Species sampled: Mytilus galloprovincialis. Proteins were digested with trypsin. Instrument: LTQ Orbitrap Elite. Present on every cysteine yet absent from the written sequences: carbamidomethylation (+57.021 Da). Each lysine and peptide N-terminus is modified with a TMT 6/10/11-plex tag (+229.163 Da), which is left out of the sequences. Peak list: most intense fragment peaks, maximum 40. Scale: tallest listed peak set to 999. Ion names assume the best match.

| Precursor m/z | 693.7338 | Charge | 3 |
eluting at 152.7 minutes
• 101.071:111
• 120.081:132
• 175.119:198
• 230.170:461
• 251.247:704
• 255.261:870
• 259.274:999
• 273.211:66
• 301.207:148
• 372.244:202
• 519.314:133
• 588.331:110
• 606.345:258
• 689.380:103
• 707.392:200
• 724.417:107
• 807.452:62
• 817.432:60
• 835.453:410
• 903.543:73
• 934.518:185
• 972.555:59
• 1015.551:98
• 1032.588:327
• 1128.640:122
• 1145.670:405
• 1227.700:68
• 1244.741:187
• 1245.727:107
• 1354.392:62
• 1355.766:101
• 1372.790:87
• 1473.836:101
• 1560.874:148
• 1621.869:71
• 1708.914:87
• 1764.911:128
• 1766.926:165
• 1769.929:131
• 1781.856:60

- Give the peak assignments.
  101.071 = immonium Q, 120.081 = immonium F, 175.119 = y1, 230.170 = intact tag, 273.211 = a1, 301.207 = b1, 372.244 = b2, 519.314 = b3, 588.331 = b4-H2O, 606.345 = b4, 689.380 = b5-H2O, 707.392 = b5, 807.452 = a6, 817.432 = b6-H2O, 835.453 = b6, 903.543 = y5, 934.518 = b7, 1032.588 = y6, 1128.640 = y7-NH3, 1145.670 = y7, 1244.741 = y8, 1355.766 = y9-NH3, 1372.790 = y9, 1473.836 = y10, 1560.874 = y11

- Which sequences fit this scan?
  AAFSTQVLEELKER, probability 99%

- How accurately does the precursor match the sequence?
  m/z (calc) = 693.7332; error = +0.9 ppm.